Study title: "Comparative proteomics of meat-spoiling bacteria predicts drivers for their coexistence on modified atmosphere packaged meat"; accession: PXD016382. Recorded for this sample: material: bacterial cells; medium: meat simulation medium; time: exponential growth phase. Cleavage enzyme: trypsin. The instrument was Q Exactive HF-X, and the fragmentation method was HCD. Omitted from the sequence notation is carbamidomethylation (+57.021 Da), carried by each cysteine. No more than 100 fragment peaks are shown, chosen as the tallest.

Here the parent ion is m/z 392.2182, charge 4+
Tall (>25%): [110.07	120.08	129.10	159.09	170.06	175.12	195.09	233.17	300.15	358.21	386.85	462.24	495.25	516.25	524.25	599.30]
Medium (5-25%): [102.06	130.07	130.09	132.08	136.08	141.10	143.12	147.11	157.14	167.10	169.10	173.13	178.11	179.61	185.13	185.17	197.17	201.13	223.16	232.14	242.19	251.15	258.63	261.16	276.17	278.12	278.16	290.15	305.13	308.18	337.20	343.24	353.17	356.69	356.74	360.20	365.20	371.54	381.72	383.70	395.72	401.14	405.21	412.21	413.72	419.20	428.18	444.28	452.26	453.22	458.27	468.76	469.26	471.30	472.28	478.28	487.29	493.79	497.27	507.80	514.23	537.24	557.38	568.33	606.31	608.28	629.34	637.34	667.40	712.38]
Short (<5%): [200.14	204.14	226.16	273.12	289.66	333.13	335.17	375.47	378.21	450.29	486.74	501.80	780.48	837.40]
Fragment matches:
102.06 → imm(E)
110.07 → imm(H)
175.12 → y_1
242.19 → b_2
258.63 → y_4^2
273.12 → y_2-NH3
290.15 → y_2
308.18 → int LGH
343.24 → b_3
365.20 → int GLGH
383.70 → y_6^2
412.21 → y_7^2
419.20 → y_3
444.28 → a_4
468.76 → y_8^2
472.28 → b_4
497.27 → y_9^2
516.25 → y_4
629.34 → y_5
Call: KITETGLGHIPEDR
Confidence: very high, 99%
Theoretical neutral mass: 1564.8209 Da
Error: +14.5 ppm
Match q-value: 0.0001
Precursor neutral mass: 1564.844 Da
Order not fixed by the main ion series: K1-I2